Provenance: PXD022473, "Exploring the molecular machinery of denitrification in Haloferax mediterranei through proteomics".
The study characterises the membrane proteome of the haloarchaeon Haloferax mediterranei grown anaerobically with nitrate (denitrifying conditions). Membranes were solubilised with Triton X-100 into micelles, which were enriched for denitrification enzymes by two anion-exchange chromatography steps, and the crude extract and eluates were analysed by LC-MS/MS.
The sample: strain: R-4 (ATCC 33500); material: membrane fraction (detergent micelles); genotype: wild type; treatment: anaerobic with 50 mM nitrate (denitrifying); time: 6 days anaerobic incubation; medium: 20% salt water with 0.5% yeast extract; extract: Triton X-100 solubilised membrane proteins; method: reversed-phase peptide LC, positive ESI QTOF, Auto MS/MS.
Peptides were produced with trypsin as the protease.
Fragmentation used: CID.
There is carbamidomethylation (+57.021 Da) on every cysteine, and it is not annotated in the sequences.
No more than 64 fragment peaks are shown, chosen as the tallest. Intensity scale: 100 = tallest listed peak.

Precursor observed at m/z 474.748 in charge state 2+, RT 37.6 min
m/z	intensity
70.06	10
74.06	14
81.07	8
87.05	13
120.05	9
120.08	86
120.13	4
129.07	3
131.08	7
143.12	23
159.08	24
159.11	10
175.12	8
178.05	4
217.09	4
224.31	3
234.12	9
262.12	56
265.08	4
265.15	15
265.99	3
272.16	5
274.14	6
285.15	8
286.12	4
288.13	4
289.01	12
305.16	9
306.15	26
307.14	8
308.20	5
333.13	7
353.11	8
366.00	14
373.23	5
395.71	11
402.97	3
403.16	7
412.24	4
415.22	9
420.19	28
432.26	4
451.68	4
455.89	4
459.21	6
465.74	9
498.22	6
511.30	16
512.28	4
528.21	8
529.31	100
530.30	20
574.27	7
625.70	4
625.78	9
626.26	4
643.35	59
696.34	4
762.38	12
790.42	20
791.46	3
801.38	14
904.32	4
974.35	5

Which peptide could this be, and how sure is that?
SAFNPSGIR
Reliability: confident, 99%
Not ruled out: none

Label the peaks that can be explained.
70.06 = immonium P | 87.05 = immonium N | 120.08 = immonium F | 159.08 = b(2) | 175.12 = y(1) | 262.12 = int FN | 288.13 = b(3)-H2O | 306.15 = b(3) | 395.71 = y(7) 2+ | 403.16 = b(4)-NH3 | 415.22 = y(4)-NH3 | 420.19 = b(4) | 432.26 = y(4) | 465.74 = parent-H2O 2+ | 511.30 = y(5)-H2O | 512.28 = y(5)-NH3 | 529.31 = y(5) | 643.35 = y(6) | 790.42 = y(7)

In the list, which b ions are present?
b2, b3 and b4.

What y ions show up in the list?
y1, y4, y5, y6 and y7.

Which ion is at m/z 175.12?
The peak at m/z 175.12 comes from y(1), that is, the last residue (R), charge 1+.